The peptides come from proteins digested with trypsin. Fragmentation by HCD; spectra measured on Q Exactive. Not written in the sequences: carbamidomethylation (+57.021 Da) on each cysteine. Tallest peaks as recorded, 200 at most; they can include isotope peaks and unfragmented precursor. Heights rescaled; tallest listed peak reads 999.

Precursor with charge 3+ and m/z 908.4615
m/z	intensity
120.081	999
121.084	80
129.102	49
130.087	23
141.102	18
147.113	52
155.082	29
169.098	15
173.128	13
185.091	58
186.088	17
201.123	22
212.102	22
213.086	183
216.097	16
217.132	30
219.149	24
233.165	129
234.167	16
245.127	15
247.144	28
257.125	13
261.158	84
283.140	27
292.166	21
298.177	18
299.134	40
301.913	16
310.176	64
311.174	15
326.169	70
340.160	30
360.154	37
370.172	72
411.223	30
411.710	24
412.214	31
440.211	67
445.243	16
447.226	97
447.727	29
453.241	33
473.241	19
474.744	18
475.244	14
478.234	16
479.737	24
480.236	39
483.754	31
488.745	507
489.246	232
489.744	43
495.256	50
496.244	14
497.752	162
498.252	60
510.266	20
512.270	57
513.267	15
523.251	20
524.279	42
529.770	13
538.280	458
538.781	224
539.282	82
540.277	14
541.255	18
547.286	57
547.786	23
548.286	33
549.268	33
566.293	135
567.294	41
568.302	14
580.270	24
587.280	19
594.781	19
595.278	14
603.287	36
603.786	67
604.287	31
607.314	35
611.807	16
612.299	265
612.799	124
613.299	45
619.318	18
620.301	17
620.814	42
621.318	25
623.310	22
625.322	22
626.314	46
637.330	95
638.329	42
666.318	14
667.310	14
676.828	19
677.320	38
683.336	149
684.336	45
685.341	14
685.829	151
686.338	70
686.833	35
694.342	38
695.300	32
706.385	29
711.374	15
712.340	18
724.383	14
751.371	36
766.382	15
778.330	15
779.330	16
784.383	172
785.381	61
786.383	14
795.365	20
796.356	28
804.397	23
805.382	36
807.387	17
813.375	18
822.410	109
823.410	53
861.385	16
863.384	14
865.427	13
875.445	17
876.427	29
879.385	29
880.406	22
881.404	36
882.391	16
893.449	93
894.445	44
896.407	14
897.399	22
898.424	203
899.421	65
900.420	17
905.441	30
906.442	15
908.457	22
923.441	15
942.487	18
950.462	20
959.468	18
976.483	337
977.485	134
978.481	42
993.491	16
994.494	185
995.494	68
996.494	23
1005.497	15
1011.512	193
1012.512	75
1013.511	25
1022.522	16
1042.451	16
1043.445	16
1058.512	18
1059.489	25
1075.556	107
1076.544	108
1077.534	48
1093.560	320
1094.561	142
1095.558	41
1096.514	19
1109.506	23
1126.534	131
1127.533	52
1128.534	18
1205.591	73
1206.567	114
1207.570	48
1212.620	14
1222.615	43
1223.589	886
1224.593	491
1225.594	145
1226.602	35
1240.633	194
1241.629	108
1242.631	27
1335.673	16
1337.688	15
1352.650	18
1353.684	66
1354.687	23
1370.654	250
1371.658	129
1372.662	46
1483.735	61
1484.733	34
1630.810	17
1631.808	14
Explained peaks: immonium F 120.081, immonium F iso1 121.084, y1-H2O+ 129.102, y1-NH3+ 130.087, a2+ 141.102, y1+ 147.113, b2+ 169.098, int. TV-CO 173.128, int. SP 185.091, int. GQ 186.088, int. TV 201.123, int. PN 212.102, int. PD 213.086, int. NT 216.097, int. FP-CO 217.132, int. VF-CO 219.149, int. FI-CO 233.165, int. FI-CO iso1 234.167, int. FP 245.127, int. VF 247.144, int. AGQ 257.125, int. FI 261.158, b3+ 283.140, y2-H2O+ 292.166, int. PNS 299.134, y2+ 310.176, int. PDL 326.169, int. FPD 360.154, b4+ 370.172, y3+ 411.223, int. PDLN 440.211, int. IFPD 473.241, int. PNSPV 495.256, y4+ 512.270, int. PVAGQA 524.279, b6-NH3+ 549.268, b6+ 566.293, b6+ iso1 567.294, b6+ iso2 568.302, y11-H2O++ 603.287, y11-NH3++ 603.786, y11-NH3++ iso1 604.287, y11++ 612.299, y11++ iso1 612.799, y11++ iso2 613.299, b7-H2O+ 619.318, b7-NH3+ 620.301, y5+ 626.314, b7+ 637.330, b7+ iso1 638.329, y12-H2O++ 676.828, b8-NH3+ 677.320, y6+ 683.336, y6+ iso1 684.336, y6+ iso2 685.341, y12++ 685.829, y7+ 784.383, y7+ iso1 785.381, y7+ iso2 786.383, b9-H2O+ 804.397, b9-NH3+ 805.382, y14-NH3++ 807.387, b9+ 822.410, b9+ iso1 823.410, b10-NH3+ 876.427, y8-NH3+ 881.404, b10+ 893.449, b10+ iso1 894.445, y8+ 898.424, y8+ iso1 899.421, y8+ iso2 900.420, prec+++ 908.457, y17-H2O++ 942.487, b11-H2O+ 976.483, b11-H2O+ iso1 977.485, b11-H2O+ iso2 978.481, y9-H2O+ 993.491, b11+ 994.494, b11+ iso1 995.494, b11+ iso2 996.494, y9+ 1011.512, y9+ iso1 1012.512, y9+ iso2 1013.511, b12-H2O+ 1075.556, b12-NH3+ 1076.544, b12+ 1093.560, b12+ iso1 1094.561, b12+ iso2 1095.558, y10-NH3+ 1109.506, y10+ 1126.534, y10+ iso1 1127.533, y10+ iso2 1128.534, y11-NH3+ 1206.567, y11-NH3+ iso1 1207.570, b13-H2O+ 1222.615, y11+ 1223.589, y11+ iso1 1224.593, y11+ iso2 1225.594, y11+ iso3 1226.602, b13+ 1240.633, b13+ iso1 1241.629, b13+ iso2 1242.631, y12-H2O+ 1352.650, y12+ 1370.654, y12+ iso1 1371.658, y12+ iso2 1372.662, y13+ 1483.735, y13+ iso1 1484.733, y14+ 1630.810, y14+ iso1 1631.808
Best candidate: APNSPVAGQATVFIFPDLNTGNTTYK
Confidence: 0.98
PTMs: none; Calculated mass: 2722.3602 Da; Precursor error: +0.9 ppm; Bond coverage: 22 of 25; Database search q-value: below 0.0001; Observed mass: 2722.363 Da; Residues whose order the peaks leave open: A1-P2, P5-V6, G8-Q9